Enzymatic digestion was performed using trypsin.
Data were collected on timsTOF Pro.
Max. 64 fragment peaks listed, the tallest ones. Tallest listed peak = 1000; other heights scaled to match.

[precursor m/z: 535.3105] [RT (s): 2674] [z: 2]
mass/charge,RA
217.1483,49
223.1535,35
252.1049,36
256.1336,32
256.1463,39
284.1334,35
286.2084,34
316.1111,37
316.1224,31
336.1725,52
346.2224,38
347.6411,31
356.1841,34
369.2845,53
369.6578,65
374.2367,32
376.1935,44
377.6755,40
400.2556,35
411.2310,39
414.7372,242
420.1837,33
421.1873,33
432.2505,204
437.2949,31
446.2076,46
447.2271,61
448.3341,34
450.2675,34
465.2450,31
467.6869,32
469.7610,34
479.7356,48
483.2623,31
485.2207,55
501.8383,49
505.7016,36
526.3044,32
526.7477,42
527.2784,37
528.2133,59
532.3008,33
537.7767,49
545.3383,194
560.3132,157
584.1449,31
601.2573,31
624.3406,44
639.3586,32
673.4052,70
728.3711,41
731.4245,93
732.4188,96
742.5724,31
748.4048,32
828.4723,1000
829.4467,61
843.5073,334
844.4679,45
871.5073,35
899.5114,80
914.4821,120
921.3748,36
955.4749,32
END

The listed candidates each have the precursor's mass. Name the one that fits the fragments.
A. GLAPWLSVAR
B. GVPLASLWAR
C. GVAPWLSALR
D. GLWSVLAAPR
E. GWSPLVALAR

(A)

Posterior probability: 0.99
Ion assignments: 828.4723 y7, 414.7372 y7++, 432.2505 y4, 545.3383 y5, 731.4245 y6, 899.5114 y8, 450.2675 y8++, 526.3044 precursor-H2O++